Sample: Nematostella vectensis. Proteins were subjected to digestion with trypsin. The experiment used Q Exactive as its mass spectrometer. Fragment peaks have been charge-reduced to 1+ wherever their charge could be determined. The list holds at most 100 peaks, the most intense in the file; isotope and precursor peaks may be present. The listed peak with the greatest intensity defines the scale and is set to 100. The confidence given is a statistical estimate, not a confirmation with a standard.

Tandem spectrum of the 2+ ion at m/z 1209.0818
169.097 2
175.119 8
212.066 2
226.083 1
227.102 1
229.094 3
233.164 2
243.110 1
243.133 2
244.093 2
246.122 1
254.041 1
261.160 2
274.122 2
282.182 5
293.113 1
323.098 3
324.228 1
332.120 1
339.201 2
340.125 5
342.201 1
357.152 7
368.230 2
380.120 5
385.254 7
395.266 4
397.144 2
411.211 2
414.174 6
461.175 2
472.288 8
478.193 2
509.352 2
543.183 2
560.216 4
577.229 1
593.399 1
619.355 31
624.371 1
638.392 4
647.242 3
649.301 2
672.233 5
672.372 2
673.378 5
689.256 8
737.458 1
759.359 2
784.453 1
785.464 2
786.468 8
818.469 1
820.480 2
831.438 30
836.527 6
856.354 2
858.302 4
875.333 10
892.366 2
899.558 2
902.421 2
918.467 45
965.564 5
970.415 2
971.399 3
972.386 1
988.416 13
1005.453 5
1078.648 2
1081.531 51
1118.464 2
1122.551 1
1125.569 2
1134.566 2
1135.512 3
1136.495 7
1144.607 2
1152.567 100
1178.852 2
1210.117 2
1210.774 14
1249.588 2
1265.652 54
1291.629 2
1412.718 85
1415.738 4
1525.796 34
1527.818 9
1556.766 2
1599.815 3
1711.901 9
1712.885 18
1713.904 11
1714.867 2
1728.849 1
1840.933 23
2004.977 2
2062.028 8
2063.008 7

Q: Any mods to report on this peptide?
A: Modifications to report: none.

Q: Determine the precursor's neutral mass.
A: 2416.149 Da, the result of (m/z minus 1.00728) times 2.

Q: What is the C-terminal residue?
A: R = arginine.

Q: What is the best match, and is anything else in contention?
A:
1) NNQGYEWLFIAYSPDFSPIR (99%)

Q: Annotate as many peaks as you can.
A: 175.119 y(1), 212.066 b(2)-NH3, 229.094 b(2), 233.164 LF-CO internal, 243.110 NQ internal, 261.160 LF internal, 293.113 YE internal, 340.125 b(3)-NH3, 357.152 b(3), 368.230 y(3)-NH3, 385.254 y(3), 397.144 b(4)-NH3, 414.174 b(4), 472.288 y(4), 478.193 QGYE internal, 560.216 b(5)-NH3, 577.229 b(5), 619.355 y(5), 689.256 b(6)-NH3, 831.438 y(7), 875.333 b(7)-NH3, 892.366 b(7), 918.467 y(8), 988.416 b(8)-NH3, 1005.453 b(8), 1081.531 y(9), 1134.566 y(10)-H2O, 1152.567 y(10), 1265.652 y(11), 1412.718 y(12), 1525.796 y(13), 1711.901 y(14), 1840.933 y(15)

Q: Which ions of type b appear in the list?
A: b2, b3, b4, b5, b7 and b8.